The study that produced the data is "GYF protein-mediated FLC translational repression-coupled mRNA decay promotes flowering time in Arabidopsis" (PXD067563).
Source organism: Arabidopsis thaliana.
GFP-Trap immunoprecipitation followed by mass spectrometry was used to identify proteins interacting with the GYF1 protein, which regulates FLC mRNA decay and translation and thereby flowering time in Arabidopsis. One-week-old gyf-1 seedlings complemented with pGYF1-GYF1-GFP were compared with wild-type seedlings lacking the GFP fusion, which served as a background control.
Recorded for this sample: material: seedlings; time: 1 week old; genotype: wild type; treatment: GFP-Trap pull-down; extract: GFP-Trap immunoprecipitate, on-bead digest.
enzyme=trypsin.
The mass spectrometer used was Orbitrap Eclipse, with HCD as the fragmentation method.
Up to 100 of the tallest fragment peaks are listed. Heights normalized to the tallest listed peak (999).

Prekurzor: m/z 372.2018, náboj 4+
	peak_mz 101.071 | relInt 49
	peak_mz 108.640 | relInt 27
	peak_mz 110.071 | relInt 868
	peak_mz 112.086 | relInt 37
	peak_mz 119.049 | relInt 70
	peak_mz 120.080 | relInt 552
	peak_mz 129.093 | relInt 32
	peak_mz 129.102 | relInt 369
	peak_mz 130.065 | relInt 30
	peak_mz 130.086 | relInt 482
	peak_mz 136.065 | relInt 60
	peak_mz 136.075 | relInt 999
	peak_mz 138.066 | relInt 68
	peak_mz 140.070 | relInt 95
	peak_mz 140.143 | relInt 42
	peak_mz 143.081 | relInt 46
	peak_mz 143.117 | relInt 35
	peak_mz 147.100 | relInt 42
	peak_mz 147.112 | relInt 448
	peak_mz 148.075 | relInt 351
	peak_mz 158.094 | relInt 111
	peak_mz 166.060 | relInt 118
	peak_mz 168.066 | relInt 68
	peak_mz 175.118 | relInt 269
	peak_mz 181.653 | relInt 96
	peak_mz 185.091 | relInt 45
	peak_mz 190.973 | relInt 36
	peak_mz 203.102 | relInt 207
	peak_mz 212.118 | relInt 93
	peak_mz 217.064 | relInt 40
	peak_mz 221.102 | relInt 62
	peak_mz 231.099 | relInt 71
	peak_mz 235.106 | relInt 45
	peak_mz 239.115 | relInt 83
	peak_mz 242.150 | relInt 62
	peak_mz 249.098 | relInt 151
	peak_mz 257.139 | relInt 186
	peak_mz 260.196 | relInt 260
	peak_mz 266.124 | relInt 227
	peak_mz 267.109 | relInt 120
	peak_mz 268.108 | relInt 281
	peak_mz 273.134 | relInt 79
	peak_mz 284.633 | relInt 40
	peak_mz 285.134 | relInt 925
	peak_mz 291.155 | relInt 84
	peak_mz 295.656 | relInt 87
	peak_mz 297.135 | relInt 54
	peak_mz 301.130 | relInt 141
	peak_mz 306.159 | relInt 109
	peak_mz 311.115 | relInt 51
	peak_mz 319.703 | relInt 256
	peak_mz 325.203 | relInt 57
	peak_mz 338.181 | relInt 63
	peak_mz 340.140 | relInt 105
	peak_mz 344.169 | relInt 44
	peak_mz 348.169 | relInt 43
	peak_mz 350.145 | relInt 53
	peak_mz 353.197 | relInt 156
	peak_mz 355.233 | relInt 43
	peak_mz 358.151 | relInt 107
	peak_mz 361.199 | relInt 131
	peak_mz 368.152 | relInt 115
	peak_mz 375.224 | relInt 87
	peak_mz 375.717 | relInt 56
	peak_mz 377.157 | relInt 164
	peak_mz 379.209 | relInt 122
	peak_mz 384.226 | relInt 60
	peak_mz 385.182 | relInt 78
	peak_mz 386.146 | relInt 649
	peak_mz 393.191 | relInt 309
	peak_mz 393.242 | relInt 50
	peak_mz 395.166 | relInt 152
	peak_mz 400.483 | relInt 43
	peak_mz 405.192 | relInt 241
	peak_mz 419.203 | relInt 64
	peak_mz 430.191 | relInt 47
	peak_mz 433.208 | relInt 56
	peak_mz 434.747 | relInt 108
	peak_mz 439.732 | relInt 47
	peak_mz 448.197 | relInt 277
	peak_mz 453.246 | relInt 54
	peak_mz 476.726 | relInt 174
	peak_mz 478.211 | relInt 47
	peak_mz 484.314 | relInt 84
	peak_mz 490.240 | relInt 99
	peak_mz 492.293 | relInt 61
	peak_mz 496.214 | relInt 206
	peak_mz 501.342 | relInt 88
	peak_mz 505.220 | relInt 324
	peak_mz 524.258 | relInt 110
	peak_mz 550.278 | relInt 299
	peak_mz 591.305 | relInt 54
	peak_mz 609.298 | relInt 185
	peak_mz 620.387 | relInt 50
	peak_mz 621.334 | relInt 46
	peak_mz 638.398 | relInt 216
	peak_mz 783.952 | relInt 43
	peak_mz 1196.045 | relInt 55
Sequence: FHYGLTEHQLLK
Assignment confidence: 99%
Alternatives: none
Molecular formula: C70H104N18O18
Share of listed intensity explained: 58%
Cleavages seen: 9 of 11
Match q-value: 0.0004
Protein match: Small ribosomal subunit protein uS4c (rps4, P56799)
Species: Arabidopsis thaliana
Precursor neutral mass: 1484.778 Da
Peak annotations:
m/z 147.112: y1
m/z 260.196: y2
m/z 501.342: y4
m/z 638.398: y5
m/z 319.703: y5++
m/z 384.226: y6++
m/z 434.747: y7++
m/z 285.134: b2
m/z 448.197: b3
m/z 505.220: b4
m/z 129.102: y1-H2O
m/z 130.086: y1-NH3
m/z 484.314: y4-NH3
m/z 430.191: b3-H2O
m/z 257.139: a2
m/z 203.102: internal TE-CO
m/z 231.099: internal TE
m/z 239.115: internal EH-CO
m/z 242.150: internal QL
m/z 249.098: internal EH-H2O
m/z 266.124: internal HQ
m/z 267.109: internal EH
m/z 273.134: internal HY-CO
m/z 301.130: internal HY
m/z 355.233: internal QLL
m/z 358.151: internal HYG
m/z 377.157: internal EHQ-H2O
m/z 379.209: internal HQL
m/z 395.166: internal EHQ
m/z 492.293: internal HQLL
m/z 496.214: internal TEHQ
m/z 101.071: imm Q
m/z 110.071: imm H
m/z 120.080: imm F
m/z 136.075: imm Y